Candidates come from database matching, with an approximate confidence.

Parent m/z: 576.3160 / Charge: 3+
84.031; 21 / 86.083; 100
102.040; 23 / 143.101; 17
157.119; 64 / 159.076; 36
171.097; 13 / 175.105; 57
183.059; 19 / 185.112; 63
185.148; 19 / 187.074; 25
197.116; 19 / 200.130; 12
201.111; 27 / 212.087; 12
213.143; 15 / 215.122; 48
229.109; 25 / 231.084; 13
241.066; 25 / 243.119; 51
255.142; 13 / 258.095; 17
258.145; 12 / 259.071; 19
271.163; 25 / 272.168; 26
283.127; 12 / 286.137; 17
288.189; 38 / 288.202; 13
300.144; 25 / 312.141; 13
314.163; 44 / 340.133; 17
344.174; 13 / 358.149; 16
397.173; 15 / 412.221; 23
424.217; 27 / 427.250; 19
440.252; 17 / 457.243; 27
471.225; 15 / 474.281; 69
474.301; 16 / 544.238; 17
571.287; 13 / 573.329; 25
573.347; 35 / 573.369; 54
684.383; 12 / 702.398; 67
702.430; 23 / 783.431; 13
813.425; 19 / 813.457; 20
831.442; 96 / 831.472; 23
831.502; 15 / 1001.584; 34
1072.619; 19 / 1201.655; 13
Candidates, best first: {"ALEIVEAGIEEVWIR": "99%"}
Mods: none
Theoretical neutral mass: 1725.9301 Da
Precursor error: -2.3 ppm
Bond coverage: 7 of 14
Protein match: DNA-directed RNA polymerase subunit beta' (rpoC, P37871)
Protein positions: 873-887
Protein's organism: Bacillus subtilis
Measured neutral mass: 1725.926 Da
Fragment assignments: y2 at 288.202 | b4 at 427.250 | y3 at 474.281 | y4 at 573.347 | y5-H2O at 684.383 | y5 at 702.398 | b8 at 783.431 | y6-H2O at 813.425 | y6 at 831.442

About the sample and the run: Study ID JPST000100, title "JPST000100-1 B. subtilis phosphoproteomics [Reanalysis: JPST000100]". The sample was obtained from Bacillus subtilis. Experimental condition: extract: phosphopeptide enrichment. The peptides result from digestion with trypsin. Mass spectrometer used: TripleTOF 5600.